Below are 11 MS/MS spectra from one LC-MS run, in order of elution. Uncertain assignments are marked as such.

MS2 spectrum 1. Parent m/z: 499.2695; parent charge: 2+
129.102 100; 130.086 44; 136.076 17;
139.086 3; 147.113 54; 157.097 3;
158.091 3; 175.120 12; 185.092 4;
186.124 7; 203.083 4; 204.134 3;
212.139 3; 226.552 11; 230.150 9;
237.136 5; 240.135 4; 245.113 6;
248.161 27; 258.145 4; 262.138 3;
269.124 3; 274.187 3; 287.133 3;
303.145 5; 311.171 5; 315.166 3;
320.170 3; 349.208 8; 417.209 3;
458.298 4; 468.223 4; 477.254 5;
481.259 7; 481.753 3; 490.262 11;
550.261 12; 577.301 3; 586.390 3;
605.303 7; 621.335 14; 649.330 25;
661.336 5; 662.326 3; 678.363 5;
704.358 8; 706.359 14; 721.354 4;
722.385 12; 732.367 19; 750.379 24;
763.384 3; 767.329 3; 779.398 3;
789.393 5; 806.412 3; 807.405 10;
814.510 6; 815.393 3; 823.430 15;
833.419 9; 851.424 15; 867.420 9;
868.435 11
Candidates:
1) YRETVTTK, probability 0.98
Mods: none; Formula: C43H72N12O15; Neutral mass: 996.524 Da; Residues whose order the peaks leave open: Y1-R2, E3-T4
Labelled peaks:
129.102 y1-H2O
130.086 y1-NH3
136.076 imm Y
147.113 y1
230.150 y2-H2O
248.161 y2
303.145 b2-NH3
320.170 b2
349.208 y3
417.209 b7-H2O^2
490.262 precursor-H2O^2
550.261 b4
621.335 a5
649.330 b5
661.336 y6-NH3
678.363 y6
722.385 a6
732.367 b6-H2O
750.379 b6
823.430 a7
833.419 b7-H2O
851.424 b7

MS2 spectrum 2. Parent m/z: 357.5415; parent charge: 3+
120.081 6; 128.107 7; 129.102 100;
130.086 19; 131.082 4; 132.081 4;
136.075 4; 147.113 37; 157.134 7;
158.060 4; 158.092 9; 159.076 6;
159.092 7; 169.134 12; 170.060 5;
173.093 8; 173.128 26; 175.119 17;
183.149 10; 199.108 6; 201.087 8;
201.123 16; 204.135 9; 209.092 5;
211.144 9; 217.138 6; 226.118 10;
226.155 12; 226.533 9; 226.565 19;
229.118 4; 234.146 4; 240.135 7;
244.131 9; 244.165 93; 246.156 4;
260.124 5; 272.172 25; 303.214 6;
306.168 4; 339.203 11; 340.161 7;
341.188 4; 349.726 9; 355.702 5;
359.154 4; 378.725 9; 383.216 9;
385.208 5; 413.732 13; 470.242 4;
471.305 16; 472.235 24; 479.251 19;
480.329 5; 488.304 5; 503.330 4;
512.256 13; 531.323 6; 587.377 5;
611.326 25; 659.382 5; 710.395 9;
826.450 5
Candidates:
1) WKPEQVRK, probability 0.55
Neutral mass: 1069.603 Da
Labelled peaks:
129.102 y1-H2O
130.086 y1-NH3
147.113 y1
158.092 b2^2
159.092 imm W
303.214 y2
378.725 y6^2
659.382 y5

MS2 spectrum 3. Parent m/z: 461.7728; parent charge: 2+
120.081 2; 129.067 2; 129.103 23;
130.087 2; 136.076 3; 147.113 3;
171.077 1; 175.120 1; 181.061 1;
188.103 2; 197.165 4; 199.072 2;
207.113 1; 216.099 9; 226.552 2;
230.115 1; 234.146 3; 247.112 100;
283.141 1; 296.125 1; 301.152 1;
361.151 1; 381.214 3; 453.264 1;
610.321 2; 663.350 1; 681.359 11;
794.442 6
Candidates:
1) KIATQFSK, probability 0.99
Mods: none; Formula: C42H71N11O12; Neutral mass: 921.531 Da; Residues whose order the peaks leave open: T4-Q5
Labelled peaks:
120.081 imm F
129.103 y1-H2O
130.087 y1-NH3
147.113 y1
234.146 y2
381.214 y3
453.264 precursor-NH3^2
610.321 y5
663.350 y6-H2O
681.359 y6
794.442 y7

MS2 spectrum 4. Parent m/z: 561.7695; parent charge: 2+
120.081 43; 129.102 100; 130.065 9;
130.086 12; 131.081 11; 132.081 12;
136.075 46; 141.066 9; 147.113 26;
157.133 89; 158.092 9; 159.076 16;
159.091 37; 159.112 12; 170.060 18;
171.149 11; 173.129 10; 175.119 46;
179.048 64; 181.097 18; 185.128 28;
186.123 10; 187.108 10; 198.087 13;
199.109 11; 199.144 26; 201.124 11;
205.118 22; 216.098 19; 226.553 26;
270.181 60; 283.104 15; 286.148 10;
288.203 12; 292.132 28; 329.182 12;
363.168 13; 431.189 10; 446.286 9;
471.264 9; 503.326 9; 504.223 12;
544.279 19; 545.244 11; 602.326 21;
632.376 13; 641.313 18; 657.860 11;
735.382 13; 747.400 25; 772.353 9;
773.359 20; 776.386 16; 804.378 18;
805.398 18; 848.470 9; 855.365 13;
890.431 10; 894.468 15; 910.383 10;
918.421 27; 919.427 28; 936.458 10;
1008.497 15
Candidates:
1) WSRPNYNSV, probability 0.70
Neutral mass: 1121.524 Da
Labelled peaks:
136.075 imm Y
159.091 imm W
187.108 y2-H2O
205.118 y2
641.313 b5
776.386 a6
804.378 b6
890.431 a7
918.421 b7
919.427 y8-NH3
936.458 y8

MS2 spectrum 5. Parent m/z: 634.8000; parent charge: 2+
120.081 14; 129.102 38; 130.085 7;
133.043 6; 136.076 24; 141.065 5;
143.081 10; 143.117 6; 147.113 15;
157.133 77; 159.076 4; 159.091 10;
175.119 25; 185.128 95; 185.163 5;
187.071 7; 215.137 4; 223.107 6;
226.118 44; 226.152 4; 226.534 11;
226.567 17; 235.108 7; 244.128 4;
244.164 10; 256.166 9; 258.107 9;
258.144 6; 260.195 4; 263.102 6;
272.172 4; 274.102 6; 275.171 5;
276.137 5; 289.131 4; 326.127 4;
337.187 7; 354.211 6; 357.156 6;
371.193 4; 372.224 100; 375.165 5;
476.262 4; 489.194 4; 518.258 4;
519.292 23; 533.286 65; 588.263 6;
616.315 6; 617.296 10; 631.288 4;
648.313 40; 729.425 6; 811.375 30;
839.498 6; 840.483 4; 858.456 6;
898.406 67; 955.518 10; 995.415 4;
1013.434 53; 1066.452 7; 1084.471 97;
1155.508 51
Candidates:
1) IAADSYDGGLMR, probability 0.99
Mods: none; Formula: C53H85N15O19S; Neutral mass: 1267.585 Da; Residues whose order the peaks leave open: G9-M11
Labelled peaks:
136.076 imm Y
143.081 int. AA
157.133 a2
159.076 int. AD-CO
175.119 y1
185.128 b2
187.071 int. AD
256.166 b3
258.107 int. AAD
274.102 int. ADS
289.131 y2-NH3
371.193 b4
476.262 y4
533.286 y5
631.288 y6-NH3
648.313 y6
811.375 y7
898.406 y8
995.415 y9-H2O
1013.434 y9
1066.452 y10-H2O
1084.471 y10
1155.508 y11

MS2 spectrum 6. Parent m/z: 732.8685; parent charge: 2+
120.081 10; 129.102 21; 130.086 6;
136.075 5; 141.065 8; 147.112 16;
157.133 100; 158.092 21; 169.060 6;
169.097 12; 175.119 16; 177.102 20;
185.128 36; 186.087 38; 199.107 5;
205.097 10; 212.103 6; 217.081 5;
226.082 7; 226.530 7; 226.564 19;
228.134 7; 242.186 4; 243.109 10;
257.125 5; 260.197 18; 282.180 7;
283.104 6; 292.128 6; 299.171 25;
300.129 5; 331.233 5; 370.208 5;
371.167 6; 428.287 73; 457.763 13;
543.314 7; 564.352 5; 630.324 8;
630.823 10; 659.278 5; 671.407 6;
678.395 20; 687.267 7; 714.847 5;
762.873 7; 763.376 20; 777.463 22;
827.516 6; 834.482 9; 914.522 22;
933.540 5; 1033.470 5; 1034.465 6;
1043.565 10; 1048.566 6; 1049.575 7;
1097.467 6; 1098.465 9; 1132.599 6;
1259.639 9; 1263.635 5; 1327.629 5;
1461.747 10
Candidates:
1) GFSEEHVNYLIR via the M+1 peak, probability 0.99
Mods: none; Formula: C66H98N18O20; Neutral mass: 1463.722 Da (M+1 peak); Residues whose order the peaks leave open: G1-F2, Y9-I11
Labelled peaks:
120.081 imm F
136.075 imm Y
158.092 y1-NH3
175.119 y1
177.102 a2
205.097 b2
292.128 b3
457.763 y7^2
564.352 y4
630.324 y10^2
630.823 y10^2 M+1
659.278 a6
678.395 y5
687.267 b6
777.463 y6
914.522 y7
1043.565 y8
1259.639 y10

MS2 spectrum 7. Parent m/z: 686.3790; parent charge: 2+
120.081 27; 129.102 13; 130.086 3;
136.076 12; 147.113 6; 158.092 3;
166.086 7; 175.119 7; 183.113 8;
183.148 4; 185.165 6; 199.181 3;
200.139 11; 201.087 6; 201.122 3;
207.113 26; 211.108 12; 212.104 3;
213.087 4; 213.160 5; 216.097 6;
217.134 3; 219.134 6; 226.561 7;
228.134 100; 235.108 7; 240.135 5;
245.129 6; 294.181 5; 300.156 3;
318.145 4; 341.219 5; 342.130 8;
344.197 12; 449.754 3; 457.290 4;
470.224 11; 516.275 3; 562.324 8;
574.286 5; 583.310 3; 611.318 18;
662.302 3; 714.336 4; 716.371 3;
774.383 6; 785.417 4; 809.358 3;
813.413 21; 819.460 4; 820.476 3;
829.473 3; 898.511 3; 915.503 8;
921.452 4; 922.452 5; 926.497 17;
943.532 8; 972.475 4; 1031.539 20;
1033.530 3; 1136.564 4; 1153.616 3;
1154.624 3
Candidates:
1) LNIPDEKPFVIS, probability 0.60
Neutral mass: 1370.743 Da
Labelled peaks:
120.081 imm F
200.139 a2
201.122 y2-H2O
211.108 b2-NH3
219.134 y2
228.134 b2
341.219 b3
342.130 int. PDE
344.197 int. PFV
470.224 int. PDEK
516.275 y9^2
562.324 y5
819.460 y7
1031.539 y9
1153.616 b10
1154.624 b10 M+1

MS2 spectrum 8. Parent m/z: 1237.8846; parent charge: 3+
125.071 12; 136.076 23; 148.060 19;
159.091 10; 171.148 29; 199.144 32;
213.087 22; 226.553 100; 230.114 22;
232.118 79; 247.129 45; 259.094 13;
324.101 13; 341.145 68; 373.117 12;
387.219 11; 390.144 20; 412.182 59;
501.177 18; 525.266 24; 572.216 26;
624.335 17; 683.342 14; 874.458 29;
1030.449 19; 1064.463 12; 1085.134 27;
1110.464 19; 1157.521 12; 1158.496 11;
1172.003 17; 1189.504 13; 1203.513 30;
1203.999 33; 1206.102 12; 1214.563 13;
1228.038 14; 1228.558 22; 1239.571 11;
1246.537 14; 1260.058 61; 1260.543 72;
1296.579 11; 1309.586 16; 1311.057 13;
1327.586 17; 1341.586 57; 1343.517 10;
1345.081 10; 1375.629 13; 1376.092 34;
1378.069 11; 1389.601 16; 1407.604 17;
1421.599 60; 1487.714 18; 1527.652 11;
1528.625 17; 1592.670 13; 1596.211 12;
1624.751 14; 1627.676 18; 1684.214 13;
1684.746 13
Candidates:
1) VMRPVYQPENC[Carbamidomethyl]IHC[Carbamidomethyl]M[Oxidation]QC[Carbamidomethyl]WLYC[Carbamidomethyl]PDQAIVVE, probability 0.85
Mods: carbamidomethylation on C11, carbamidomethylation on C14, oxidation on M15, carbamidomethylation on C17 and carbamidomethylation on C21; Formula: C160H243N43O47S6; Neutral mass: 3710.632 Da; Residues whose order the peaks leave open: V1-R3, P4-Q7, P8-I12, C14-Q16, P22-D23, Q24-V27
Labelled peaks:
136.076 imm Y
148.060 y1
159.091 imm W
247.129 y2
341.145 int. PEN
373.117 int. C[Carbamidomethyl]PD
387.219 b3
412.182 int. PDQA
501.177 int. PENC[Carbamidomethyl]
525.266 int. PDQAI
624.335 int. PDQAIV
874.458 b7
1030.449 b16^2
1110.464 b17^2
1203.513 b18^2
1260.058 b19^2
1341.586 b20^2
1421.599 b21^2
1487.714 b12
1527.652 b23^2
1624.751 b13

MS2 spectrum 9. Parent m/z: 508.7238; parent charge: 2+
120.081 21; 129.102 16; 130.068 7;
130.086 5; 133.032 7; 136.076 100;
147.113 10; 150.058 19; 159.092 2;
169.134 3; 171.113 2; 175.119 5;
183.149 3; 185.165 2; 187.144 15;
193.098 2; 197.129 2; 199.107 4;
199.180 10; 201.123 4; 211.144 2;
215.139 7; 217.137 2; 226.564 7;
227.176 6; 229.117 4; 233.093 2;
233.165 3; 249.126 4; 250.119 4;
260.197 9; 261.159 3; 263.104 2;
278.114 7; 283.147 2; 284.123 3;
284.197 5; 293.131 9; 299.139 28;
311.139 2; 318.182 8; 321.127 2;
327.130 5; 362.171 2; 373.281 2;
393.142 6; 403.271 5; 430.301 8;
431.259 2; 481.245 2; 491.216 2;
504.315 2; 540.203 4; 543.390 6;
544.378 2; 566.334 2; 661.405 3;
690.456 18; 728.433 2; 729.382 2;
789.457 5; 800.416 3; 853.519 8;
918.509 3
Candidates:
1) NYDFVEVM, probability 0.65
Neutral mass: 1015.433 Da
Labelled peaks:
120.081 imm F
136.076 imm Y
150.058 y1
249.126 y2
250.119 a2
278.114 b2
362.171 int. DFV
393.142 b3
491.216 int. DFVE
540.203 b4

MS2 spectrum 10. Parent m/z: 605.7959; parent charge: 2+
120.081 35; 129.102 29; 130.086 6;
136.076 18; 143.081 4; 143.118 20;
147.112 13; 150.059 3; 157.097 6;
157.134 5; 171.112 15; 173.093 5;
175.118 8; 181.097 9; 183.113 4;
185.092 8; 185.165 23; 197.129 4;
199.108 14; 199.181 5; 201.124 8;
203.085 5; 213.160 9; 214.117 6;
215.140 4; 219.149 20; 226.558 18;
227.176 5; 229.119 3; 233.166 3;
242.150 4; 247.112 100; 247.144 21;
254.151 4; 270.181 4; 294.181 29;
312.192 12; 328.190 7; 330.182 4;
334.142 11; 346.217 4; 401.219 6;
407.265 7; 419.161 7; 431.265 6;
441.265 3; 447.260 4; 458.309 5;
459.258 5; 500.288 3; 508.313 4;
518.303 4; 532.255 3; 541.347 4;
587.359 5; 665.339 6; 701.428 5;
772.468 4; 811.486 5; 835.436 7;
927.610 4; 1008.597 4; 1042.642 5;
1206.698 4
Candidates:
1) VFVTAMDISPM, probability 0.99
Mods: none; Formula: C54H87N11O16S2; Neutral mass: 1209.577 Da; Residues whose order the peaks leave open: V1-F2, M6-I8
Labelled peaks:
120.081 imm F
150.059 y1
219.149 a2
247.112 y2
247.144 b2
334.142 y3
346.217 b3
419.161 int. TAMD
447.260 b4
500.288 b5-H2O
518.303 b5

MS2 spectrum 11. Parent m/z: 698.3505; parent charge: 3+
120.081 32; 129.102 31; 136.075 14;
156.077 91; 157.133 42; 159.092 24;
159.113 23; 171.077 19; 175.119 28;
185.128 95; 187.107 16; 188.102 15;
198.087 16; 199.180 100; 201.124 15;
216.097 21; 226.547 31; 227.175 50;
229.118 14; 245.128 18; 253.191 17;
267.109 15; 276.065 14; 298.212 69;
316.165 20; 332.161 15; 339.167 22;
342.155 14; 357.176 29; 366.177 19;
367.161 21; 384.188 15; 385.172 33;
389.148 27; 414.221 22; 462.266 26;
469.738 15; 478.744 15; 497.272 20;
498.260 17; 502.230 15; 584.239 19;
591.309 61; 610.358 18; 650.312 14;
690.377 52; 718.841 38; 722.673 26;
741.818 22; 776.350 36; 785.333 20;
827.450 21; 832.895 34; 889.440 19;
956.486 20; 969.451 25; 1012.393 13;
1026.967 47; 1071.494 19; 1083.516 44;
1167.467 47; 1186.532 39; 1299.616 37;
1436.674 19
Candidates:
1) IALIISPFAPHMAEEMWH, probability 0.90
Mods: none; Formula: C98H145N23O24S2; Neutral mass: 2092.030 Da; Residues whose order the peaks leave open: I1-A2, P7-A9, P10-M16
Labelled peaks:
120.081 imm F
156.077 y1
157.133 a2
159.092 imm W
185.128 b2
298.212 b3
316.165 int. PFA
332.161 int. SPF
342.155 y2
584.239 y9^2
741.818 y12^2
785.333 y13^2
1167.467 y9

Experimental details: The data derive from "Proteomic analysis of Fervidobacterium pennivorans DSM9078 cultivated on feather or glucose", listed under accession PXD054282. This sample is of Fervidobacterium pennivorans DSM 9078 origin. Sample details: strain: DSM 9078; genome: CP003260. Protease used: trypsin. Which instrument? Orbitrap Exploris 480.